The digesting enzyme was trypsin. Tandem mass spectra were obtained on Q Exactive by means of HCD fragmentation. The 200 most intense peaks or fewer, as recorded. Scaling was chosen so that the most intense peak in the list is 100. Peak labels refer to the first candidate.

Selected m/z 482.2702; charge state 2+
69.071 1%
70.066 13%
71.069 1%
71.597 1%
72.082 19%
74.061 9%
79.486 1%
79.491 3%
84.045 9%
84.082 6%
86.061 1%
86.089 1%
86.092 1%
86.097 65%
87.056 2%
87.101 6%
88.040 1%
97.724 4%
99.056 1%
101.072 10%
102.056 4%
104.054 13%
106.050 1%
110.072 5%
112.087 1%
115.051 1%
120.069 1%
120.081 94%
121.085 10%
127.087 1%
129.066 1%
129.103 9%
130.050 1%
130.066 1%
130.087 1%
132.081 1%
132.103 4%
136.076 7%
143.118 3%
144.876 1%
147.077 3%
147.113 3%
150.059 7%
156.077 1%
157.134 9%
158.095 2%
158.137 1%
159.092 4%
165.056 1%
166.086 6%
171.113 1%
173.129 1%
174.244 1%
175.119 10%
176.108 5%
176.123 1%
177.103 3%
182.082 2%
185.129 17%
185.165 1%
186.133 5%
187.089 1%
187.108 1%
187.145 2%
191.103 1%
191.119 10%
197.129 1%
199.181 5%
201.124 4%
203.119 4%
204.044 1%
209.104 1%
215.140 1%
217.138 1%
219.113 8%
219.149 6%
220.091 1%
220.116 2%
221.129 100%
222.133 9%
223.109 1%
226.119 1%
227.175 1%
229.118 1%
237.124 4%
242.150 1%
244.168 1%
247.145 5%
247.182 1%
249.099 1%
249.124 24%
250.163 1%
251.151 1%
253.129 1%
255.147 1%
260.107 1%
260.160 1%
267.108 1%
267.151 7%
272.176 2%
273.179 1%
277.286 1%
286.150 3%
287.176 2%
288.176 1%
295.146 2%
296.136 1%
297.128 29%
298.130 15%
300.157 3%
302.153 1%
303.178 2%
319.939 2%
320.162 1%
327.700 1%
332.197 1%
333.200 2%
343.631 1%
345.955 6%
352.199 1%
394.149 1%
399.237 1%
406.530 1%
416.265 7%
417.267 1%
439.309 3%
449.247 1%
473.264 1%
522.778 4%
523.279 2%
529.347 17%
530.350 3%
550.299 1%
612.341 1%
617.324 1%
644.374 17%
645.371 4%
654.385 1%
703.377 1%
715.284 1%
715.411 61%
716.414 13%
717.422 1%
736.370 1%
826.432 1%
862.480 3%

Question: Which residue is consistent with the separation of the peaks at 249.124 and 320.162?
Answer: Delta = 71.038; match: alanine (A) (residue mass 71.037).

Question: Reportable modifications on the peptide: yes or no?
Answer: Nope.

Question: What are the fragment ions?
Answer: 175.119 (y1 +R), 303.178 (y2 +Q), 416.265 (y3 +L), 529.347 (y4 +L), 644.374 (y5 +D), 715.411 (y6 +A), 862.480 (y7 +F), 249.124 (b2 +TF), 320.162 (b3 +A), 158.095 (y1-NH3), 286.150 (y2-NH3), 399.237 (y3-NH3), 302.153 (b3-H2O), 74.061 (a1), 221.129 (a2), 473.264 (parent-H2O 2+), 191.119 (int FA-CO), 199.181 (int LL-CO), 201.124 (int DL-CO), 219.113 (int FA), 227.175 (int LL), 229.118 (int DL), 242.150 (int LQ), 300.157 (int ADL), 84.045 (Q-NH3 immonium), 86.097 (L/I immonium), 88.040 (D immonium), 101.072 (Q immonium), 112.087 (R-NH3 immonium), 120.081 (F immonium), 87.101 (L/I immonium 13C), 121.085 (F immonium 13C), 176.123 (y1 13C), 220.116 (int FA 13C), 222.133 (a2 13C), 417.267 (y3 13C), 530.350 (y4 13C), 716.414 (y6 13C), 717.422 (y6 13C2)

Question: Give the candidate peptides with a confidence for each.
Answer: TFADLLQR
Chance of being right: 0.99

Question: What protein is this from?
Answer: Enoyl reductase (ER) domain-containing protein (NEMVEDRAFT_v1g86996, A7RMP3), residues 78 to 85.

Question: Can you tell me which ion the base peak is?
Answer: m/z 221.129 = a2; the first 2 residues (TF), charge 1+, minus CO.

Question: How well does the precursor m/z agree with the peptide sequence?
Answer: Theory gives m/z 482.2665; the error is then +7.6 ppm.

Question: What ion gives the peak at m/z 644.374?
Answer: m/z 644.374 is labelled y5, which refers to the last 5 residues (DLLQR), charge 1+.